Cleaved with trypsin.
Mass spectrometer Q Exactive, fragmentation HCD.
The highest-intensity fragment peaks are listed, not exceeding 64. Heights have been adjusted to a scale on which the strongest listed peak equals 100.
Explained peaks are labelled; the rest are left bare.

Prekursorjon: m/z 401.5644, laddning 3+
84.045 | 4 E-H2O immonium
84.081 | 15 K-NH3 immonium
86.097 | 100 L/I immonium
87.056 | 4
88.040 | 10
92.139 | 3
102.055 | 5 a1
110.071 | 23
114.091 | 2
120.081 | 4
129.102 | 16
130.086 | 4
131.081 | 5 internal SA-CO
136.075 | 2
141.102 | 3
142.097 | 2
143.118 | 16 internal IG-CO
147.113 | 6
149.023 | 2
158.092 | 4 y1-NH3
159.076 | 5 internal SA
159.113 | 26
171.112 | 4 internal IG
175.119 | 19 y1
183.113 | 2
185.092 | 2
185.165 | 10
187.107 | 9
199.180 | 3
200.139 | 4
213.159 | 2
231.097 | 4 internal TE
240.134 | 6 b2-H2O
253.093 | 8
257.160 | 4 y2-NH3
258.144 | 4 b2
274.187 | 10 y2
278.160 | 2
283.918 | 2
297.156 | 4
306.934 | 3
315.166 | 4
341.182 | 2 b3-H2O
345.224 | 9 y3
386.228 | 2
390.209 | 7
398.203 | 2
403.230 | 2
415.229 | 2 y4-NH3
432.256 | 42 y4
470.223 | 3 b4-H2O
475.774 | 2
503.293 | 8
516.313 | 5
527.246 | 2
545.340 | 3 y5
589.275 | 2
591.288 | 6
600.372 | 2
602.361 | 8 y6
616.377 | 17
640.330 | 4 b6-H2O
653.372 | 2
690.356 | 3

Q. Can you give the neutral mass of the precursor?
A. Computed: 1201.671 Da. Method: (m/z − 1.00728) × 3.

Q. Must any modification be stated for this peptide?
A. Negative.

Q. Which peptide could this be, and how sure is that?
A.
- EKTEIGISAVR, confident

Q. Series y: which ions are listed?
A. y1, y2, y3, y4, y5 and y6.

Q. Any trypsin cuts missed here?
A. The missed-cleavage count is 1, with no cut after K2.